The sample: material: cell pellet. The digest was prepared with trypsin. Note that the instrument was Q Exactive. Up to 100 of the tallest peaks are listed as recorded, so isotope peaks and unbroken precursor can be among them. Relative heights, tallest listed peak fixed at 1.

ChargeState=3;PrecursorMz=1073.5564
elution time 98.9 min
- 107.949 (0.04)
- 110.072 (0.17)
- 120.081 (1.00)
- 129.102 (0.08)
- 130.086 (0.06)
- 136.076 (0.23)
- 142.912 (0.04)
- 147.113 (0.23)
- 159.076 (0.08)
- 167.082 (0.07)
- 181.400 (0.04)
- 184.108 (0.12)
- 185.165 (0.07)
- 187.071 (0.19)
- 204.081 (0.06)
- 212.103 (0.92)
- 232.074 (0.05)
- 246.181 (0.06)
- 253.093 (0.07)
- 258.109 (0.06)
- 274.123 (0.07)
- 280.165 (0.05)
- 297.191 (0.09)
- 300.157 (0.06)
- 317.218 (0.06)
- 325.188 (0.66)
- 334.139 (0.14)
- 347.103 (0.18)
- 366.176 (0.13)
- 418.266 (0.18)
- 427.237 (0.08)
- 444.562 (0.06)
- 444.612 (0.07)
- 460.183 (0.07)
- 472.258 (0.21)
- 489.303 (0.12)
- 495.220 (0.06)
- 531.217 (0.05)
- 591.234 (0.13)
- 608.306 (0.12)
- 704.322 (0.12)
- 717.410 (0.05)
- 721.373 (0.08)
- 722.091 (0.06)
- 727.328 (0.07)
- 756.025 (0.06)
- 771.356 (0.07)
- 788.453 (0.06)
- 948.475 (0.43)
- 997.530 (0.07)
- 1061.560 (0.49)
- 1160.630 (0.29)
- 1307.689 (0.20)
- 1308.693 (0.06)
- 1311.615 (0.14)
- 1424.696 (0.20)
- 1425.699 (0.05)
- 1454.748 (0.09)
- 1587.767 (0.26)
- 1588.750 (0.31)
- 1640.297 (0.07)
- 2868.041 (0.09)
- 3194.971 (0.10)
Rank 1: DAFGEALIELHDLYPNLFVLC[Carbamidomethyl]ADLATAVK
ID confidence: confident, 99%
Competing matches: -
Theoretical neutral mass: 3217.6369 Da
Explained intensity: 78%
Bond coverage: 18 of 28
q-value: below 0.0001
Residues the ladder does not order: D1-A2, G4-A6, I8-D12, P15-L17, D23-L24
Peak assignments:
110.072: H immonium
120.081: F immonium
129.102: y1-H2O
130.086: y1-NH3
136.076: Y immonium
147.113: y1
159.076: a2
184.108: PN-CO internal
187.071: b2
204.081: C[Carbamidomethyl]A-CO internal
212.103: PN internal
232.074: C[Carbamidomethyl]A internal
246.181: y2
253.093: HD internal
258.109: GEA internal
274.123: LC[Carbamidomethyl] internal
317.218: y3
325.188: PNL internal
334.139: b3
347.103: C[Carbamidomethyl]AD internal
366.176: LHD internal
418.266: y4
460.183: LC[Carbamidomethyl]AD internal
489.303: y5
495.220: ELHD internal
591.234: b6
704.322: b7
717.410: y7
788.453: y8
948.475: y9
1061.560: y10
1160.630: y11
1307.689: y12
1308.693: y12 13C
1311.615: b12
1424.696: b13
1425.699: b13 13C
1587.767: b14